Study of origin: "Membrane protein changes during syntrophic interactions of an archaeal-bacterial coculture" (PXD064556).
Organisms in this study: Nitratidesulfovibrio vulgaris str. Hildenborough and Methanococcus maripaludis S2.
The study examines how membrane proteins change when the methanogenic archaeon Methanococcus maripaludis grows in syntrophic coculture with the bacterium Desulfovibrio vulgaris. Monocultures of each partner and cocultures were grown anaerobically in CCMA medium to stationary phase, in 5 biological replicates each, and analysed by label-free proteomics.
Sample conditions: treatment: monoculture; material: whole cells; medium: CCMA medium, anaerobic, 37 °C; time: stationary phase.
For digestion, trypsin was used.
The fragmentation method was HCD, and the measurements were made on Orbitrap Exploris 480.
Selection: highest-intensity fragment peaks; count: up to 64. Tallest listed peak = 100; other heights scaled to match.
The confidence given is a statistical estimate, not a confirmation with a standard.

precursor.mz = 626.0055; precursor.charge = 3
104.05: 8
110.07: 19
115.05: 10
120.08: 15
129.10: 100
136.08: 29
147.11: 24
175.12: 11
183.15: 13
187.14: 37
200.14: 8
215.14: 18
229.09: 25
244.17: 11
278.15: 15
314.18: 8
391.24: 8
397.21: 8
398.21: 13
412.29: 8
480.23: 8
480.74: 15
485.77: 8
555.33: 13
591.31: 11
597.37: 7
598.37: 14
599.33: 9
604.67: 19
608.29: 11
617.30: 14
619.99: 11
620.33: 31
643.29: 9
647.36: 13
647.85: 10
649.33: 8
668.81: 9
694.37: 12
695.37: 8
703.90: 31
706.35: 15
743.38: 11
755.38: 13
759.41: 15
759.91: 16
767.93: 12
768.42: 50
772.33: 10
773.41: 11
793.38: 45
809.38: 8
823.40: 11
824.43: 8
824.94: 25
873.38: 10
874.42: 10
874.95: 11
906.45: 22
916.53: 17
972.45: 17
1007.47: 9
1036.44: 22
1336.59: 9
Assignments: imm(M) 104.05; y1-H2O 129.10; y1 147.11; y2 278.15; y3 391.24; internal-VIKA 412.29; b9++ 485.77; y5 591.31; p-CH4SO+++ 604.67; p-H2O+++ 619.99; p-NH3+++ 620.33; y12++ 668.81; y6 706.35; b14++ 743.38; y7 793.38; y8 906.45; y12 1336.59
Proposed peptides:
  KVIKAPEGM(+15.99)LSDAEIMK	moderate
  KVIKAP(+15.99)EGMLSDAEIMK	very low
The peaks do not settle the modification site.
Neutral mass: 1874.995 Da